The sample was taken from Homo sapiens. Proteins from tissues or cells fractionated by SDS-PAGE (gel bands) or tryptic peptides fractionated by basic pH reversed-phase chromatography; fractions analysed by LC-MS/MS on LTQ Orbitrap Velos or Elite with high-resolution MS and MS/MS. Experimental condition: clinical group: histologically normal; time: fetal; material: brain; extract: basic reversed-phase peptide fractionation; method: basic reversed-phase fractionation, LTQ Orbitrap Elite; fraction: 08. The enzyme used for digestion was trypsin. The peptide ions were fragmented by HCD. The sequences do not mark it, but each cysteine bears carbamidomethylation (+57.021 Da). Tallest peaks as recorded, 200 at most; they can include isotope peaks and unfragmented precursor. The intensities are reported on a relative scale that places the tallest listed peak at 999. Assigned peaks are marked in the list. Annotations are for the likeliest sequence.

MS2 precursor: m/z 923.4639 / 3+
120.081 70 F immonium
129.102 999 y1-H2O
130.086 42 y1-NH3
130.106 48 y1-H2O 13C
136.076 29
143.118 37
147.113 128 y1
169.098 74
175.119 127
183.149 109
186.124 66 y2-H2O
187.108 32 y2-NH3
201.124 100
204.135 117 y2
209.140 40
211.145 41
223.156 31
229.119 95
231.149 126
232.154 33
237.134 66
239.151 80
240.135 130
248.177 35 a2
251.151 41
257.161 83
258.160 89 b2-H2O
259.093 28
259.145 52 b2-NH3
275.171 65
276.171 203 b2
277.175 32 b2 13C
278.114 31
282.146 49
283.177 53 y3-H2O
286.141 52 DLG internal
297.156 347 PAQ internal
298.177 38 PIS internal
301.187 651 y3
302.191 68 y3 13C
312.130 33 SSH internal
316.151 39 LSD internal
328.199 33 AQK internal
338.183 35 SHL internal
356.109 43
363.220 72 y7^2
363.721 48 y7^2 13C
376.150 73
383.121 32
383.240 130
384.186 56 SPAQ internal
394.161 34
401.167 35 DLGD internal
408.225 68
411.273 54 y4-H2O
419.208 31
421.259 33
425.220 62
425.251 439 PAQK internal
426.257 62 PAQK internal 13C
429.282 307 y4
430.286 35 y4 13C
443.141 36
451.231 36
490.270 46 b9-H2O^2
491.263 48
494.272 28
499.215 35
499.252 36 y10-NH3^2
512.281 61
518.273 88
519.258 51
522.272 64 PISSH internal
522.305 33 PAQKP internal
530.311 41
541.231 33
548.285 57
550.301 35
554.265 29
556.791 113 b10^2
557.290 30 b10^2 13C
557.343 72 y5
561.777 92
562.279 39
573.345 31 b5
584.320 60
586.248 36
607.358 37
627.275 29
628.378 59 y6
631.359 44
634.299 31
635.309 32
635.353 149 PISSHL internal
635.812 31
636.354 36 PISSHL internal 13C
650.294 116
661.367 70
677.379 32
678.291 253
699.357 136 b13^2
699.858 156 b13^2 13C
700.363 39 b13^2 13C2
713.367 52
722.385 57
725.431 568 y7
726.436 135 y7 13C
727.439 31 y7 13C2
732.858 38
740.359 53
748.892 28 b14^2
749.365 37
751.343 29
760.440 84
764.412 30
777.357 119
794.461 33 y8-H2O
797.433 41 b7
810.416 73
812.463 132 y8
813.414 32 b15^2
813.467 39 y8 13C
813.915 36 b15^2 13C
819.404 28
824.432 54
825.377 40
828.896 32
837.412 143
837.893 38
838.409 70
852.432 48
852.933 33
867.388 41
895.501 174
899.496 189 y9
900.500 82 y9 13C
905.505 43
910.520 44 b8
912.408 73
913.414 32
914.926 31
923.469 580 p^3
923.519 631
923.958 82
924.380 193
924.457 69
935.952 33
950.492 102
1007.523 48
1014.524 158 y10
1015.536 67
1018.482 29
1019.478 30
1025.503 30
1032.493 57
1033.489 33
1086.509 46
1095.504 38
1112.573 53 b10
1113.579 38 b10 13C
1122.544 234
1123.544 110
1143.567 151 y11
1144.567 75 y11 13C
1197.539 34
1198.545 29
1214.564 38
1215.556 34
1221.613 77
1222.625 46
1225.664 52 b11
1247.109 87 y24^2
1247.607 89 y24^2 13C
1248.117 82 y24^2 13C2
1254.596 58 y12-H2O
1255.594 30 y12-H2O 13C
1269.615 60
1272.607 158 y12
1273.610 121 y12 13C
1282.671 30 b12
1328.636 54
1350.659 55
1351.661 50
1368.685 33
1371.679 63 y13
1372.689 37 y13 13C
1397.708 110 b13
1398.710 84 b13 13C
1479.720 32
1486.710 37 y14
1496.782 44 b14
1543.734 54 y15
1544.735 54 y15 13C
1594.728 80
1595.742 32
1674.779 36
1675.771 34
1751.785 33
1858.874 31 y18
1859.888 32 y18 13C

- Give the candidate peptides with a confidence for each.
  * KFPISSHLSDLGDVEEDSSPAQKPGK (99%)

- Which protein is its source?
  Glutamate receptor-interacting protein 1 (GRIP1, Q9Y3R0), residues 765 to 790.